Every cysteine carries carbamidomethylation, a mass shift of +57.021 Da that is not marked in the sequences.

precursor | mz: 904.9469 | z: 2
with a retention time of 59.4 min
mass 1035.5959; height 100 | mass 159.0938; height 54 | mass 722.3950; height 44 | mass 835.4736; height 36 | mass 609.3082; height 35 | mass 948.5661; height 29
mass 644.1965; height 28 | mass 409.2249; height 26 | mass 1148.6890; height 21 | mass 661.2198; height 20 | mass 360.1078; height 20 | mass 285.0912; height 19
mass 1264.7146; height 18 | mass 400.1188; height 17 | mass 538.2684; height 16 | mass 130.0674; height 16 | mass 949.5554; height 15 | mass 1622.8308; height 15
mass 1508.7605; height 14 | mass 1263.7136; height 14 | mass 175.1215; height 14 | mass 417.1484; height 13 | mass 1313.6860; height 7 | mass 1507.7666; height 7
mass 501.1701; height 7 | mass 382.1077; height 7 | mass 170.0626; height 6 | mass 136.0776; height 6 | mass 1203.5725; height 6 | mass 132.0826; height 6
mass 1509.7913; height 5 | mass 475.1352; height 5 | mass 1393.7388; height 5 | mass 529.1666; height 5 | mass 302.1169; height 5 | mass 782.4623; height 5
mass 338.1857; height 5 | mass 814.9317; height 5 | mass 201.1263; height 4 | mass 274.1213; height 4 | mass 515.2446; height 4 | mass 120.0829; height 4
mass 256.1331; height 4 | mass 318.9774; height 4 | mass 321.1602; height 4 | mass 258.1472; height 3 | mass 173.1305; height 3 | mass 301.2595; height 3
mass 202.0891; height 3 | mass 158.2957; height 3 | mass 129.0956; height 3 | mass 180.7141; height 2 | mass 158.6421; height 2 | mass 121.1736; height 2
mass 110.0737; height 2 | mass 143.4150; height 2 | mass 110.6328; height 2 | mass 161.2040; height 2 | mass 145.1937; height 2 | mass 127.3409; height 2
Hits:
1. WDDEDISLLLAEAYR [0.99]
Elemental formula: C81H121N19O28
Calculated mass: 1807.8628 Da
Precursor mass error: +9.1 ppm
Explained intensity: 70%
Observed mass: 1807.879 Da
Ions assigned: 175.1215: y1; 338.1857: y2; 409.2249: y3; 538.2684: y4; 609.3082: y5; 722.3950: y6; 835.4736: y7; 948.5661: y8; 1035.5959: y9; 1148.6890: y10; 1263.7136: y11; 1507.7666: y13; 1622.8308: y14; 302.1169: b2; 417.1484: b3; 661.2198: b5; 321.1602: y2-NH3; 274.1213: a2; 173.1305: IS-CO internal; 201.1263: IS internal; 360.1078: DDE internal; 475.1352: DDED internal; 136.0776: imm Y; 159.0938: imm W; 1264.7146: y11 13C

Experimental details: The sample is from Homo sapiens. Precursors were fragmented using HCD.